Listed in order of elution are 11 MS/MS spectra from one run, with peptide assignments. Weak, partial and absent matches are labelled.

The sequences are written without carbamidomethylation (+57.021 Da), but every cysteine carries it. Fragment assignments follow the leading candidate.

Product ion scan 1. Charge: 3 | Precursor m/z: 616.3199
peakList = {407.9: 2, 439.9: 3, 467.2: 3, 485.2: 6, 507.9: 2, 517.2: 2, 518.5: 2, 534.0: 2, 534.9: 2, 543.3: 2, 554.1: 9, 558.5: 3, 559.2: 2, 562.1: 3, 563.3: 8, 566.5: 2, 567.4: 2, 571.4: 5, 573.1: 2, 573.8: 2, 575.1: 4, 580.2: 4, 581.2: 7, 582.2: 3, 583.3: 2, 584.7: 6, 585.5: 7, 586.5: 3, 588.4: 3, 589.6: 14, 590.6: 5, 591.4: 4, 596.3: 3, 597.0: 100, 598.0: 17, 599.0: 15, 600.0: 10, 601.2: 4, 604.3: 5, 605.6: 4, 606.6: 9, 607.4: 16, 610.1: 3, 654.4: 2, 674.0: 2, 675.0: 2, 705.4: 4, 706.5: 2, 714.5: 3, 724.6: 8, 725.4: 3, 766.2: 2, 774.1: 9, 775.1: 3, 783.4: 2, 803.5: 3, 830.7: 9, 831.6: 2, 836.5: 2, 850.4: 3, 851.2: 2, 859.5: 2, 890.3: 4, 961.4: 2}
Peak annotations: {"y14^3": 554.1, "b11^2": 597.0, "y11^2": 674.0, "y13^2": 774.1, "y6": 783.4, "y14^2": 830.7}
Proposed peptides:
  GEIVTHAQNLEQELHK with an M+1 precursor [very strong]
Modifications: none

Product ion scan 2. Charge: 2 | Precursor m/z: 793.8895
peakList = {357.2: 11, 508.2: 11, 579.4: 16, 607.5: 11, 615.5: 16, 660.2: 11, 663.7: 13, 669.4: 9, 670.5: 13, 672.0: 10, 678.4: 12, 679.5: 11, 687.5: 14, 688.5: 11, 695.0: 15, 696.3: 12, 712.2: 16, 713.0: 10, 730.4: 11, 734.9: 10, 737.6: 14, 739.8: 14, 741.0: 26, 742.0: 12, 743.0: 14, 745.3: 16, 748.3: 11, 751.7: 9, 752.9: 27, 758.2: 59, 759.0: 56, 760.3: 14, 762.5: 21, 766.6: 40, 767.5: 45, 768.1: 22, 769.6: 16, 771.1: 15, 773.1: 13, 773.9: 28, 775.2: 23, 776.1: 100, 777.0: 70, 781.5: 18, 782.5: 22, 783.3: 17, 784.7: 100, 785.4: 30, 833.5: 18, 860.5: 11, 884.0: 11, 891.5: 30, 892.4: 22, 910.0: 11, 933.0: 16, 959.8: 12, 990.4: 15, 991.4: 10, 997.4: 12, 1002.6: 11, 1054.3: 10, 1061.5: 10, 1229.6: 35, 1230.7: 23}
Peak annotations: {"b3": 357.2, "b5-NH3": 508.2, "b6-NH3": 579.4, "y11^2": 615.5, "y12^2": 672.0, "b7-NH3": 678.4, "precursor-H2O^2": 784.7, "y7": 891.5, "y8": 990.4, "y8 iso1": 991.4, "b10": 1054.3, "y9": 1061.5, "y11": 1229.6, "y11 iso1": 1230.7}
Proposed peptides:
  QDLPAAVTEEELDR with an M+1 precursor [moderate]

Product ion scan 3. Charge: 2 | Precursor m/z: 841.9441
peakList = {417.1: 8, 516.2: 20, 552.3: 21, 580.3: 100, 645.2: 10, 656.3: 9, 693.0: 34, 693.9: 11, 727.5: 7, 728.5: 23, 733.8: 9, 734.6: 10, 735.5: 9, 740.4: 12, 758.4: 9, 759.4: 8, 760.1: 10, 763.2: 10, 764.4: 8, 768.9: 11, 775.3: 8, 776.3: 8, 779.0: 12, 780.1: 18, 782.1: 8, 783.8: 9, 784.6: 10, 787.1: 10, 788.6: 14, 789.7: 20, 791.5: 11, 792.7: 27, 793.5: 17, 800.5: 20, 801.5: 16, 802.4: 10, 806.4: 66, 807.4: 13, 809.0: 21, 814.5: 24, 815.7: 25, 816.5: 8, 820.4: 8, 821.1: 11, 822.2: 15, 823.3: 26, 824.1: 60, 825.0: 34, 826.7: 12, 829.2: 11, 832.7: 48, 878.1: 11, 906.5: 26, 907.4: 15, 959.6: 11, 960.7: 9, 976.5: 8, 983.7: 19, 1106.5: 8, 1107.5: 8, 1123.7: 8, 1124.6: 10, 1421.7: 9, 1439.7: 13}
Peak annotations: {"b6-H2O": 645.2, "b7-H2O": 758.4, "b7": 776.3, "precursor-H2O^2": 832.7, "y9": 906.5, "y9 iso1": 907.4, "b9-NH3": 976.5, "y11": 1106.5}
Proposed peptides:
  SYIVISIGCGTSSLPK with an M+1 precursor [weak]

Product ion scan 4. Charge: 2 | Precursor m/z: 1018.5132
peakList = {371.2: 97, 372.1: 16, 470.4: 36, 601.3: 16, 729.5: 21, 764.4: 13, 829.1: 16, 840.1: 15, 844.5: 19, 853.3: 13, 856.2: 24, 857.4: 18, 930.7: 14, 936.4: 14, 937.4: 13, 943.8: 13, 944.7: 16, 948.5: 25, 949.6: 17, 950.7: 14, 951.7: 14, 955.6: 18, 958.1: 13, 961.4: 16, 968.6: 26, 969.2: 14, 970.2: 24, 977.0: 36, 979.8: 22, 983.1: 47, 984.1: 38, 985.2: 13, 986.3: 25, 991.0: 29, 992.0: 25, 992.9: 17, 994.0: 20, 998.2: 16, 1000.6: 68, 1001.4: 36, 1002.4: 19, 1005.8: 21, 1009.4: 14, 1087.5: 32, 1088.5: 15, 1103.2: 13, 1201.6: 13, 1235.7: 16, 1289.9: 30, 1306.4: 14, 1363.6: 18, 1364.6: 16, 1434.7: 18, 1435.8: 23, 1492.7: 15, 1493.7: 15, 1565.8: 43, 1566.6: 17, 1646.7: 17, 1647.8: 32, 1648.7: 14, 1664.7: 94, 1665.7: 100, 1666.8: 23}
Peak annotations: {"y3": 371.2, "y3 iso1": 372.1, "y4": 470.4, "y5": 601.3, "y7": 729.5, "y8": 844.5, "b8": 948.5, "b8 iso1": 949.6, "y10": 1087.5, "y10 iso1": 1088.5, "y12 or b12": 1363.6, "b13": 1434.7, "y13": 1492.7, "y13 iso1": 1493.7, "b14": 1565.8, "b14 iso1": 1566.6, "b15-H2O": 1646.7, "b15-NH3": 1647.8, "b15-NH3 iso1": 1648.7, "b15": 1664.7, "b15 iso1": 1665.7}
Proposed peptides:
  TQVTIEYLNEDGAMVPVR with an M+1 precursor [strong]
Modifications: none

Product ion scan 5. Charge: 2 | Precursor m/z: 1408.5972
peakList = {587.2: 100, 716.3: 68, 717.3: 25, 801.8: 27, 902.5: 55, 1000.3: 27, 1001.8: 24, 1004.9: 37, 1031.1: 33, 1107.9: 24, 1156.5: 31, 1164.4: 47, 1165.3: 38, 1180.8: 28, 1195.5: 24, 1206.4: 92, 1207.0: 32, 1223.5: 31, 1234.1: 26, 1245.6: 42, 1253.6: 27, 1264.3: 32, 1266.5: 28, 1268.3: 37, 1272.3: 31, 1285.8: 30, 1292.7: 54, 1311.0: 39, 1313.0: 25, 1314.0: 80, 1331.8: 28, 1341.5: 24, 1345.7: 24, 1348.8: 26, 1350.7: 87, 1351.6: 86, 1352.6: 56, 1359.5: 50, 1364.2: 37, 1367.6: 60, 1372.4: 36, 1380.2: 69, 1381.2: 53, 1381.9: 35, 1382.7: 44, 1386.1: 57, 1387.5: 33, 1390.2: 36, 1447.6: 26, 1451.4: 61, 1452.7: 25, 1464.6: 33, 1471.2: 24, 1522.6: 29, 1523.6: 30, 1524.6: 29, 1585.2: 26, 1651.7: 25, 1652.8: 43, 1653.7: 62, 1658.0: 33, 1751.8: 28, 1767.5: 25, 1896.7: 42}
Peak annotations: {"y5": 587.2, "y6": 716.3, "y6 iso1": 717.3, "y8": 902.5, "y20^2": 1107.9, "y10": 1164.4, "y10 iso1": 1165.3, "b11": 1292.7, "b12-H2O": 1345.7, "y12": 1350.7, "y12 iso1": 1351.6, "b13-NH3": 1447.6, "y13": 1451.4, "b13": 1464.6, "y14": 1522.6, "y14 iso1": 1523.6, "y15": 1651.7}
Proposed peptides:
  DLDQEYEGNVEATGEDFSVEPADER with an M+2 precursor [strong]
Modifications: none

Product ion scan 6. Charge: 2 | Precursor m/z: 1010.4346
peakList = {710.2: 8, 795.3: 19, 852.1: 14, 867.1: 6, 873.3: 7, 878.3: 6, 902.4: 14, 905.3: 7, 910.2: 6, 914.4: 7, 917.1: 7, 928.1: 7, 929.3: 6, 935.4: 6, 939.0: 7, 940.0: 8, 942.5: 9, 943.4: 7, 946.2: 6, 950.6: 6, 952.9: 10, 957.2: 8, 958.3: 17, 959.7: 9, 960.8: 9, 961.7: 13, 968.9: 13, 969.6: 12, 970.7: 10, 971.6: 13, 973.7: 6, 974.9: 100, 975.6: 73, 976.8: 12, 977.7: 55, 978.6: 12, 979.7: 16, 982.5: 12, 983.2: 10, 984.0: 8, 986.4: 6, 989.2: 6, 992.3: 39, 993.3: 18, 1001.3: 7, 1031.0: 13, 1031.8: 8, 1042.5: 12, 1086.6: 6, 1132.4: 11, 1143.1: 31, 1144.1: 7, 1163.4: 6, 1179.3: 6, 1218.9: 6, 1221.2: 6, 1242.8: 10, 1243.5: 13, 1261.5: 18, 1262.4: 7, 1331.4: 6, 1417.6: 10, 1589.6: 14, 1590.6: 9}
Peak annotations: {"y6": 710.2, "y14^2": 795.3, "y15^2": 852.1, "y7": 873.3, "y16^2": 902.4, "y17^2": 952.9, "y8-H2O": 986.4, "y9": 1132.4, "y10-H2O": 1243.5, "y10": 1261.5, "y10 iso1": 1262.4, "y12": 1417.6, "y14": 1589.6, "y14 iso1": 1590.6}
Proposed peptides:
  DTTLN[Deamidated]GGVEQMYTEM[Oxidation]ASR [moderate]
  DTTLN[Deamidated]GGVEQM[Oxidation]YTEMASR [very weak]
Localization is not certain.

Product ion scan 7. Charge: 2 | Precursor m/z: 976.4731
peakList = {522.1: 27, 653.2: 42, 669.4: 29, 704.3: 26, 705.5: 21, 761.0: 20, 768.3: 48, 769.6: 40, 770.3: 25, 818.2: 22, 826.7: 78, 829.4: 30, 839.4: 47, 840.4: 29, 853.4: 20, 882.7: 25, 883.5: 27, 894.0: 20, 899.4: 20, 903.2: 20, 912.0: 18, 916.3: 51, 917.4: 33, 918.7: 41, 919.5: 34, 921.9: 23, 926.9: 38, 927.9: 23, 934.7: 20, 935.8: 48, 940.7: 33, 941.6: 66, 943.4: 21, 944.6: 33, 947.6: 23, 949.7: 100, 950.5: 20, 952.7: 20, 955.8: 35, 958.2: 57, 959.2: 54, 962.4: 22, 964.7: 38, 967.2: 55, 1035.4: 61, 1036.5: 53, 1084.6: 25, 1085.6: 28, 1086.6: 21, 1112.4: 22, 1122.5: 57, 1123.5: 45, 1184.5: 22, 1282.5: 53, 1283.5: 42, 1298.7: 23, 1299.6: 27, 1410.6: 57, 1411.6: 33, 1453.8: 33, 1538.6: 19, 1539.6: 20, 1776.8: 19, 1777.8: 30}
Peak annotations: {"y4": 522.1, "y5": 653.2, "b6": 669.4, "y13-H2O^2": 761.0, "y6": 768.3, "y13^2": 770.3, "y14^2": 826.7, "b7": 829.4, "y7": 839.4, "y7 iso1": 840.4, "b8-NH3": 899.4, "b8": 916.3, "b8 iso1": 917.4, "y16^2": 918.7, "precursor-H2O^2": 967.2, "y9": 1035.4, "b10": 1112.4, "y10": 1122.5, "y10 iso1": 1123.5, "y11": 1282.5, "y11 iso1": 1283.5, "y12": 1410.6, "y12 iso1": 1411.6, "y13": 1538.6, "y13 iso1": 1539.6, "b16": 1776.8}
Proposed peptides:
  DALLQQCSPVADMSFLR with an M+1 precursor [very strong]
Modifications: only the fixed ones

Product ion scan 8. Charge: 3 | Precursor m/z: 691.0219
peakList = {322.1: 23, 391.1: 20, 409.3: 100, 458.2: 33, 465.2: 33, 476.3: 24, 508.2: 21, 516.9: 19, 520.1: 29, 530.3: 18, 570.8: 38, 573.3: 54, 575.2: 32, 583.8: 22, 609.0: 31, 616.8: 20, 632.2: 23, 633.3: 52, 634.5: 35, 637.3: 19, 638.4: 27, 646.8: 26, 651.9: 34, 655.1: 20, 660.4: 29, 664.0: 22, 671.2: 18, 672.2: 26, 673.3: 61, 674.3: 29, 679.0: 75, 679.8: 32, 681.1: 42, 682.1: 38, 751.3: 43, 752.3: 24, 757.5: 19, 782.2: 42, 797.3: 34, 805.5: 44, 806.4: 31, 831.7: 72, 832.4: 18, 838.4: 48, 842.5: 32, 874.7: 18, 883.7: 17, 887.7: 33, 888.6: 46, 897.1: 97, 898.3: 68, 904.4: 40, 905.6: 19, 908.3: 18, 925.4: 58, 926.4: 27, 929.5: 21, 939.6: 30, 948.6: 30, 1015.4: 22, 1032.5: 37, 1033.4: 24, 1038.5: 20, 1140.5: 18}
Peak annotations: {"y2": 322.1, "b3": 391.1, "y3": 409.3, "y4": 508.2, "b9^2": 516.9, "y9^2": 520.1, "b10^2": 573.3, "y10^2": 583.8, "b11^2": 616.8, "y11^2": 633.3, "y5": 637.3, "b12^2": 660.4, "y6": 751.3, "y6 iso1": 752.3, "b14^2": 782.2, "y14^2": 797.3, "b7": 805.5, "b15^2": 831.7, "y7": 838.4, "y16^2": 897.1, "b8": 904.4, "y8-NH3": 908.3, "y8": 925.4, "y8 iso1": 926.4, "b17-H2O^2": 939.6, "b17^2": 948.6, "b9": 1032.5, "b9 iso1": 1033.4, "y9": 1038.5}
Proposed peptides:
  NYISDVIVQLSSNEVSFR with an M+1 precursor [very strong]
Modifications: none

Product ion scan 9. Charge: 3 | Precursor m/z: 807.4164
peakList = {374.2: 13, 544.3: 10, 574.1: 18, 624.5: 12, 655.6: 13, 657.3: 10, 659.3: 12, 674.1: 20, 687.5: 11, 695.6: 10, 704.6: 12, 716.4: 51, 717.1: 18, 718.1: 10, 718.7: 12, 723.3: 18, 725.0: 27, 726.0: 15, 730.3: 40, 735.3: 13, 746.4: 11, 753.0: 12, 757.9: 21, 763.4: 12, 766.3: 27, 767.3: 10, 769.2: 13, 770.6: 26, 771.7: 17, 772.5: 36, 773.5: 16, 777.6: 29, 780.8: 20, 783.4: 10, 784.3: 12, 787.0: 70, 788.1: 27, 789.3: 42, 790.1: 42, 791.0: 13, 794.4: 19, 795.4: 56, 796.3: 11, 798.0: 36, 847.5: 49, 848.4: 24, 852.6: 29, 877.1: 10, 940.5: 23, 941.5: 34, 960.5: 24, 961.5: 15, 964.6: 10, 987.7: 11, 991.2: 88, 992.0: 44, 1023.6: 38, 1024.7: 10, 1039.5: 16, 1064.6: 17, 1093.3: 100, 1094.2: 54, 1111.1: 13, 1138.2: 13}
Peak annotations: {"y3": 374.2, "y5": 544.3, "b12^2": 624.5, "y12^2": 655.6, "y6": 659.3, "b13^2": 674.1, "y7": 716.4, "b14^2": 730.3, "b8": 783.4, "b15^2": 787.0, "y8 or y16^2": 847.5, "b16^2": 852.6, "y18^2": 940.5, "y9": 960.5, "y9 iso1": 961.5, "y19^2": 991.2, "b20^2": 1023.6, "y20^2": 1064.6, "y21^2": 1093.3}
Proposed peptides:
  AYGFTDAGDLVHVLLMGDVANLK with an M+1 precursor [very strong]
Modifications: none

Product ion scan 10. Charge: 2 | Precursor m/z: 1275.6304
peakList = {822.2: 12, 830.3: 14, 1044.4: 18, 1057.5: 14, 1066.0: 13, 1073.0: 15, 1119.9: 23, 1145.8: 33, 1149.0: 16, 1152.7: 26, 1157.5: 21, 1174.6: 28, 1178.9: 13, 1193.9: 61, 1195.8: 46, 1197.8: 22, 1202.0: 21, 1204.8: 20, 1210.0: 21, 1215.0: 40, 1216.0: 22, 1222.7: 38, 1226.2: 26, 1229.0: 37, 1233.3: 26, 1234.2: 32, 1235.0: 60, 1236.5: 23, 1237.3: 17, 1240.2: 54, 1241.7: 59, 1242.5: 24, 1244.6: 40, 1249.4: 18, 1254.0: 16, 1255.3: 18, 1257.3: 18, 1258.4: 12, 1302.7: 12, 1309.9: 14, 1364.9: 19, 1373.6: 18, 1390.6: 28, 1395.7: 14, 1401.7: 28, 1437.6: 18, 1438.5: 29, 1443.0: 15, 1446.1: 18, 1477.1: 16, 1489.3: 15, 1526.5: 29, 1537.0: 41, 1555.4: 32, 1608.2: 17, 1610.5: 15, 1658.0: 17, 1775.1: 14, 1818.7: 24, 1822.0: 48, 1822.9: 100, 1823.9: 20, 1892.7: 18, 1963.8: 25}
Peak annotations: {"y8": 830.3, "y11": 1195.8, "b14": 1241.7, "b14 iso1": 1242.5, "y13": 1395.7, "y17": 1822.0}
Proposed peptides:
  AAGEIGSAAPEEASLMAYLIDAVSGR with an M+1 precursor [weak]

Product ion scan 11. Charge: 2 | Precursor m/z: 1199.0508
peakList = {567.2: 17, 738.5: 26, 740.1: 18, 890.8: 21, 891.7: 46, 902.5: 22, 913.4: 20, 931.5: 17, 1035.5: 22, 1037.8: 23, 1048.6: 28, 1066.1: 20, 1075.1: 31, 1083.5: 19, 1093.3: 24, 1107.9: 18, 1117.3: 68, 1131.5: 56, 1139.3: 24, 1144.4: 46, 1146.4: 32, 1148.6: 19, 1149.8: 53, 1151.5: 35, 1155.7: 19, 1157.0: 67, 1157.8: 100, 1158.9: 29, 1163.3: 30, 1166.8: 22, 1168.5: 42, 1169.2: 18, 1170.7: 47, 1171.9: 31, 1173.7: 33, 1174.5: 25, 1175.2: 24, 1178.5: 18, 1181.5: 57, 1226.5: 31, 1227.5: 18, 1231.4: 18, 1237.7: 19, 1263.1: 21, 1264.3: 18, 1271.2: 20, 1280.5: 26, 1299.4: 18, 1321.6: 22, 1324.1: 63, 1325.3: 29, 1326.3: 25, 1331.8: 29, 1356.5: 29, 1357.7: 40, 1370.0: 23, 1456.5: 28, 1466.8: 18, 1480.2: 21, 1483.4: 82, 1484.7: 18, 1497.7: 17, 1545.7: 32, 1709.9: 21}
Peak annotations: {"y6": 738.5, "b8": 913.4, "b10": 1170.7, "y10": 1226.5, "y10 iso1": 1227.5, "y12": 1483.4, "b13": 1545.7, "y14": 1709.9}
Proposed peptides:
  VNDDDQLLQEMEDLTSFIDR with an M+1 precursor [very weak]

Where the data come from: Proteins were digested with trypsin. Peptides were fragmented with CID. Low-resolution MS/MS; allow 0.5 m/z on fragment masses.